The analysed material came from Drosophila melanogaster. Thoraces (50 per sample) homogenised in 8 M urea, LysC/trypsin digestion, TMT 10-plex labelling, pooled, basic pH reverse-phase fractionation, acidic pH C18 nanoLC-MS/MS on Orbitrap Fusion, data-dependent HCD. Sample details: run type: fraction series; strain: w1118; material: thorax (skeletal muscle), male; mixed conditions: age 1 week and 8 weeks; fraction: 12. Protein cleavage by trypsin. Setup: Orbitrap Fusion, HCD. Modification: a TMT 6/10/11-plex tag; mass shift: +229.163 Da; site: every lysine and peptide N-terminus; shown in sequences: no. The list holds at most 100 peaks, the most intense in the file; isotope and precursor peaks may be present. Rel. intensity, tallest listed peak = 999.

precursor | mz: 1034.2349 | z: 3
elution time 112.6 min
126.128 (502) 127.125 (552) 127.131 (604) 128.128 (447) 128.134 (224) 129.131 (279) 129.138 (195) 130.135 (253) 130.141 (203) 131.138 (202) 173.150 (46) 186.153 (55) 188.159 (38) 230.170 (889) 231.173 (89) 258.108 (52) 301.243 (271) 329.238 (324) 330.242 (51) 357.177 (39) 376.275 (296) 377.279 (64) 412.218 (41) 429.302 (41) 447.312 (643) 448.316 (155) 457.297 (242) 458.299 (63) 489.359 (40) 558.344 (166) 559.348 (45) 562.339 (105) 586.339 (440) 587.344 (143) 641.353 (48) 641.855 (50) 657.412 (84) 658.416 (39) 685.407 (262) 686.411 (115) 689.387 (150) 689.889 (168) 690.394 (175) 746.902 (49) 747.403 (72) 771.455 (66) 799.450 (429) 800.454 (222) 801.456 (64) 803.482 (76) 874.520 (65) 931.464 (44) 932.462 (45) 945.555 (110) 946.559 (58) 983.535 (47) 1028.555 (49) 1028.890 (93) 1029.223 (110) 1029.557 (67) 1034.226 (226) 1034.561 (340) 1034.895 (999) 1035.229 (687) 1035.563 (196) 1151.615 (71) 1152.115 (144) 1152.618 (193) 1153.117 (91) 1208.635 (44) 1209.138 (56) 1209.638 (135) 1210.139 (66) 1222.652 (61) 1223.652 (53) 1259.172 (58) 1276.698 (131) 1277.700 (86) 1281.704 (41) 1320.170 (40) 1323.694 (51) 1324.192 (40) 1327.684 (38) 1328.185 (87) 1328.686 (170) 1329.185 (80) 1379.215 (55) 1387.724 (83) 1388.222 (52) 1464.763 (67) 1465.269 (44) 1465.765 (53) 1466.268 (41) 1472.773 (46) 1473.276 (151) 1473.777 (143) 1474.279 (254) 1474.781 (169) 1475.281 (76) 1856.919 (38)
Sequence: VQEVNPSLNAVVEDRFEAALQDAK
Confidence in the match: 90%
Elemental formula: C130[13C]8H224N34[15N]2O44
Matched intensity: 85%
Backbone bonds with an ion: 16 of 23
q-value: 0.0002
Protein: AT07710p (Dmel\CG7910, Q9VHW0)
Protein's organism: Drosophila melanogaster
Order taken from the database: P6-S7, L8-A10, V11-E13, R15-E17
Matched peaks:
precursor+++ 2nd isotope 1034.895
intact tag 230.170
precursor+++ 3rd isotope 1035.229
y2 447.312
tag reporter 127.131
tag reporter 127.125
tag reporter 126.128
tag reporter 128.128
b3 586.339
b5 799.450
precursor+++ isotope 1034.561
b1 329.238
y1 376.275
tag reporter 129.131
a1 301.243
b4 685.407
tag reporter 130.135
b2 457.297
precursor+++ 1034.226
tag reporter 128.134
b5 isotope 800.454
tag reporter 130.141
tag reporter 131.138
tag reporter 129.138
y19++ 2nd isotope 1152.618
y4 690.394
b22++ 2nd isotope 1328.686
y10++ isotope 689.889
a3 558.344
y2 isotope 448.316
y10++ 689.387
y19++ isotope 1152.115
b3 isotope 587.344
y20++ 2nd isotope 1209.638
b4 isotope 686.411
precursor-NH3+++ 2nd isotope 1029.223
y7 945.555
y3 562.339
precursor-NH3+++ isotope 1028.890
y19++ 3rd isotope 1153.117
intact tag isotope 231.173
b22++ isotope 1328.185
a4 657.412
b22++ 3rd isotope 1329.185
y5 803.482
y11++ isotope 747.403
y19++ 1151.615
precursor-NH3+++ 3rd isotope 1029.557
y20++ 3rd isotope 1210.139
a5 771.455
y6 874.520
y1 isotope 377.279
b5 2nd isotope 801.456
b2 isotope 458.299
y7 isotope 946.559
y20++ isotope 1209.138
int QE 258.108
b1 isotope 330.242
y11++ 746.902
precursor-NH3+++ 1028.555
b7 983.535
a3 isotope 559.348
y20++ 1208.635
b10 1281.704
int NPSL 412.218
a2 429.302
a4 isotope 658.416
int QEV 357.177
b22++ 1327.684